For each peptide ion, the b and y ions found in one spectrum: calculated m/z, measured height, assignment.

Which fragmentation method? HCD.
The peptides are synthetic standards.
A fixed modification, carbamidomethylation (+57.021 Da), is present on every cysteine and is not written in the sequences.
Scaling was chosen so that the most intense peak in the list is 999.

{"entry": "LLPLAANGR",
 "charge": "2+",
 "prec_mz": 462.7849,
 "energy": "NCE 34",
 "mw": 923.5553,
 "peakList": [[175.119,31,"y1"],[209.114,3,"y4^2"],[227.175,78,"b2"],[232.140,19,"y2"],[301.174,9,"y6^2"],[324.228,5,"b3"],[346.183,48,"y3"],[349.701,410,"y7^2"],[406.243,4,"y8^2"],[417.220,177,"y4"],[488.258,999,"y5"],[601.342,521,"y6"],[698.394,642,"y7"],[811.478,4,"y8"]]}

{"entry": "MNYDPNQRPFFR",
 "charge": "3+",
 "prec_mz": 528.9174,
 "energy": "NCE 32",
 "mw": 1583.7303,
 "peakList": [[175.119,73,"y1"],[246.091,62,"b2"],[322.187,4,"y2"],[425.738,8,"y6^2"],[469.256,9,"y3"],[482.759,11,"y7^2"],[531.286,999,"y8^2"],[566.309,42,"y4"],[588.799,78,"y9^2"],[670.331,202,"y10^2"],[727.352,278,"y11^2"]]}

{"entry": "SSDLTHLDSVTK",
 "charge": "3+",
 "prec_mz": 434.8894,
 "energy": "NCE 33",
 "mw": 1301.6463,
 "peakList": [[147.113,604,"y1"],[175.071,495,"b2"],[248.160,690,"y2"],[290.098,43,"b3"],[347.229,40,"y3"],[400.219,999,"y7^2"],[434.261,352,"y4"],[450.743,692,"y8^2"],[507.285,273,"y9^2"],[549.288,416,"y5"],[564.798,481,"y10^2"],[608.314,364,"y11^2"],[662.372,739,"y6"],[754.373,41,"b7"],[799.431,593,"y7"],[869.400,50,"b8"],[900.479,348,"y8"],[956.432,31,"b9"]]}

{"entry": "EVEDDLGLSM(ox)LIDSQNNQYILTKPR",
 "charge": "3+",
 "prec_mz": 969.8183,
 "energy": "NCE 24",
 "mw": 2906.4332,
 "peakList": [[175.119,18,"y1"],[229.118,172,"b2"],[272.172,92,"y2"],[307.703,7,"y5^2"],[358.161,53,"b3"],[364.245,9,"y6^2"],[400.267,51,"y3"],[445.777,13,"y7^2"],[473.188,59,"b4"],[501.314,49,"y4"],[566.827,11,"y9^2"],[588.215,96,"b5"],[614.398,92,"y5"],[623.849,30,"y10^2"],[687.878,15,"y11^2"],[701.299,80,"b6"],[727.482,31,"y6"],[731.394,62,"y12^2"],[758.320,59,"b7"],[788.908,221,"y13^2"],[845.450,132,"y14^2"],[871.404,58,"b8"],[890.546,27,"y7"],[901.992,131,"y15^2"],[975.509,161,"y16^2"],[1018.604,9,"y8"],[1019.025,678,"y17^2"],[1075.567,207,"y18^2"],[1104.078,999,"y19^2"],[1132.647,15,"y9"],[1160.620,196,"y20^2"],[1218.134,120,"y21^2"],[1246.690,19,"y10"],[1275.647,226,"y22^2"],[1331.640,61,"b12"],[1340.168,286,"y23^2"],[1374.749,5,"y11"],[1389.703,7,"y24^2"],[1446.667,5,"b13"],[1461.781,36,"y12"],[1576.808,26,"y13"],[1689.892,6,"y14"]]}

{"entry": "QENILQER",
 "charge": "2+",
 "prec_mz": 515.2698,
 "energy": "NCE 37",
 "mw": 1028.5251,
 "peakList": [[175.119,273,"y1"],[258.108,87,"b2"],[273.156,2,"y4^2"],[304.162,142,"y2"],[372.151,47,"b3"],[432.220,450,"y3"],[485.235,8,"b4"],[545.304,999,"y4"],[598.320,7,"b5"],[658.388,213,"y5"],[772.431,464,"y6"],[855.421,2,"b7"],[901.474,91,"y7"]]}

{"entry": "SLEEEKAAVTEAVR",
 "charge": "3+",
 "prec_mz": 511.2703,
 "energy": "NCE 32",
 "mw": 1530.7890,
 "peakList": [[175.119,157,"y1"],[201.123,417,"b2"],[274.187,50,"y2"],[288.161,72,"y5^2"],[330.166,42,"b3"],[337.695,11,"y6^2"],[345.224,355,"y3"],[394.195,11,"b7^2"],[429.714,7,"b8^2"],[459.209,30,"b4"],[472.780,182,"y9^2"],[474.267,394,"y4"],[537.301,121,"y10^2"],[575.315,999,"y5"],[588.251,46,"b5"],[601.822,100,"y11^2"],[666.344,754,"y12^2"],[674.383,386,"y6"],[716.346,26,"b6"],[722.886,40,"y13^2"],[745.420,578,"y7"],[787.383,121,"b7"],[816.457,690,"y8"],[858.420,239,"b8"],[944.552,125,"y9"],[957.489,44,"b9"],[1073.595,68,"y10"]]}

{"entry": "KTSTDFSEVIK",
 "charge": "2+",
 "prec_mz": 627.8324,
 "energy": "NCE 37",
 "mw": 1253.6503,
 "peakList": [[147.113,999,"y1"],[230.150,173,"b2"],[260.197,671,"y2"],[359.265,357,"y3"],[488.308,159,"y4"],[533.257,211,"b5"],[575.340,297,"y5"],[680.325,169,"b6"],[722.408,376,"y6"],[767.357,183,"b7"],[837.435,245,"y7"],[896.400,786,"b8"],[938.483,244,"y8"],[995.468,510,"b9"],[1025.515,851,"y9"],[1108.552,203,"b10"],[1126.563,808,"y10"]]}

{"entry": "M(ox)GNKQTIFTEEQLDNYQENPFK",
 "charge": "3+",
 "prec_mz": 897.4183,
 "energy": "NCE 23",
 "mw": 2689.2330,
 "peakList": [[147.113,117,"y1"],[205.064,32,"b2"],[294.181,68,"y2"],[338.658,27,"b6^2"],[391.234,659,"y3"],[468.734,89,"b8^2"],[505.277,330,"y4"],[519.258,111,"b9^2"],[575.261,193,"b5"],[583.779,198,"b10^2"],[634.320,368,"y5"],[648.300,309,"b11^2"],[676.308,123,"b6"],[698.331,123,"y11^2"],[712.330,591,"b12^2"],[762.378,316,"y6"],[762.852,43,"y12^2"],[768.872,284,"b13^2"],[789.392,552,"b7"],[826.385,167,"b14^2"],[827.373,81,"y13^2"],[877.897,51,"y14^2"],[883.407,116,"b15^2"],[925.441,296,"y7"],[936.461,358,"b8"],[951.431,89,"y15^2"],[964.938,199,"b16^2"],[1028.968,38,"b17^2"],[1037.508,150,"b9"],[1039.484,393,"y8"],[1093.489,106,"b18^2"],[1150.510,166,"b19^2"],[1154.511,999,"y9"],[1166.551,136,"b10"],[1267.595,535,"y10"],[1295.594,176,"b11"],[1395.654,148,"y11"],[1423.652,73,"b12"],[1524.697,106,"y12"],[1536.736,37,"b13"]]}

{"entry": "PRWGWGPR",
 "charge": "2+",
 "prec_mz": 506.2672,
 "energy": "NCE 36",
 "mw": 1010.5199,
 "peakList": [[175.119,295,"y1"],[254.161,460,"b2"],[272.172,71,"y2"],[329.193,144,"y3"],[370.685,42,"b6^2"],[440.240,35,"b3"],[457.741,153,"y7^2"],[497.262,170,"b4"],[515.273,109,"y4"],[572.294,357,"y5"],[683.341,184,"b5"],[740.363,441,"b6"],[758.373,999,"y6"],[837.415,83,"b7"]]}

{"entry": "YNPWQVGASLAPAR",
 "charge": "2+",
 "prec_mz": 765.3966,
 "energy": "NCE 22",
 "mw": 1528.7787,
 "peakList": [[175.119,14,"y1"],[278.114,94,"b2"],[343.203,112,"y7^2"],[343.209,112,"y3"],[375.166,9,"b3"],[414.246,60,"y4"],[527.330,19,"y5"],[561.246,28,"b4"],[578.317,10,"y11^2"],[614.362,53,"y6"],[626.844,999,"y12^2"],[683.865,51,"y13^2"],[685.399,28,"y7"],[689.304,46,"b5"],[742.421,270,"y8"],[788.373,99,"b6"],[841.489,157,"y9"],[845.394,5,"b7"],[916.431,28,"b8"],[969.548,108,"y10"],[1003.463,5,"b9"],[1116.547,12,"b10"],[1155.627,28,"y11"],[1187.584,32,"b11"],[1252.680,115,"y12"]]}

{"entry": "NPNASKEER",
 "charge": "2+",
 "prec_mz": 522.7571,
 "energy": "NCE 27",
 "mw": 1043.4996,
 "peakList": [[175.119,91,"y1"],[212.103,125,"b2"],[304.162,193,"y2"],[326.146,41,"b3"],[360.188,20,"y6^2"],[397.183,58,"b4"],[417.209,251,"y7^2"],[433.204,94,"y3"],[465.736,999,"y8^2"],[484.215,26,"b5"],[561.299,34,"y4"],[648.331,169,"y5"],[719.368,210,"y6"],[741.353,80,"b7"],[833.411,145,"y7"],[870.395,28,"b8"],[930.464,28,"y8"]]}